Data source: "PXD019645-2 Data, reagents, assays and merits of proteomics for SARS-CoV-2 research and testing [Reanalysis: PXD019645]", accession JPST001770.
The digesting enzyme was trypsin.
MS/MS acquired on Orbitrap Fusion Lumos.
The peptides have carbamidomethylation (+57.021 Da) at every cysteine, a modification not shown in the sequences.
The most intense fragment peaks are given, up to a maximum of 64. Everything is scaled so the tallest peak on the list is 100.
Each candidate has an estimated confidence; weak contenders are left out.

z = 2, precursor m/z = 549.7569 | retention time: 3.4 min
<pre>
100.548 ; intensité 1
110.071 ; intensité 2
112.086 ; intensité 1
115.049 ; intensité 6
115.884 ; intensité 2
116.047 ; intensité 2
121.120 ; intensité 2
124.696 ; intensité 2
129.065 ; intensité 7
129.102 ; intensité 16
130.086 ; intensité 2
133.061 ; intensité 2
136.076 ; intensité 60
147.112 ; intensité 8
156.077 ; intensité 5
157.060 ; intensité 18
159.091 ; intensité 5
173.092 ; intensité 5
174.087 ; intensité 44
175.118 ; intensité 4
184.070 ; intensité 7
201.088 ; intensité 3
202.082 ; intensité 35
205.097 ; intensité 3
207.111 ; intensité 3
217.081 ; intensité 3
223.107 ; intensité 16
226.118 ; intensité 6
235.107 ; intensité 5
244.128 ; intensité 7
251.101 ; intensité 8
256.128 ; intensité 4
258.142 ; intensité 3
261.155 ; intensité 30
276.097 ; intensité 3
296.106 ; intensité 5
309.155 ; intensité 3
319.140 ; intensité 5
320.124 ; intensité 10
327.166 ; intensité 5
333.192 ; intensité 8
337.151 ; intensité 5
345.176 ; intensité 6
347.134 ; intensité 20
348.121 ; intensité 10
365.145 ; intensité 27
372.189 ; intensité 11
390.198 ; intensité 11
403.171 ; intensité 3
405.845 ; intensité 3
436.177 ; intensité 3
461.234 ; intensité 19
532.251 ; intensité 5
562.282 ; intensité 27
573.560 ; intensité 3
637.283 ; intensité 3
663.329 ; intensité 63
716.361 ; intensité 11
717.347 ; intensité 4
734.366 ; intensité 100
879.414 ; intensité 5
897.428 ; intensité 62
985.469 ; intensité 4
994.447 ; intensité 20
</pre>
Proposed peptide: NSYATTAENK (prob. 99%)
Modified residues: none | Elemental formula: C45H71N13O19 | Share of listed intensity explained: 79% | Cleavages seen: 8 of 9 | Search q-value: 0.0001 | Neutral mass: 1097.499 Da
Assigned peaks: 147.11 = y1, 261.16 = y2, 390.20 = y3, 461.23 = y4, 562.28 = y5, 663.33 = y6, 734.37 = y7, 897.43 = y8, 202.08 = b2, 365.15 = b3, 436.18 = b4, 129.10 = y1-H2O, 130.09 = y1-NH3, 244.13 = y2-NH3, 372.19 = y3-H2O, 716.36 = y7-H2O, 879.41 = y8-H2O, 184.07 = b2-H2O, 347.13 = b3-H2O, 348.12 = b3-NH3, 174.09 = a2, 337.15 = a3, 173.09 = internal AT, 201.09 = internal AE, 207.11 = internal YA-CO, 223.11 = internal SY-CO, 235.11 = internal YA, 251.10 = internal SY, 345.18 = internal ATTA, 136.08 = imm. Y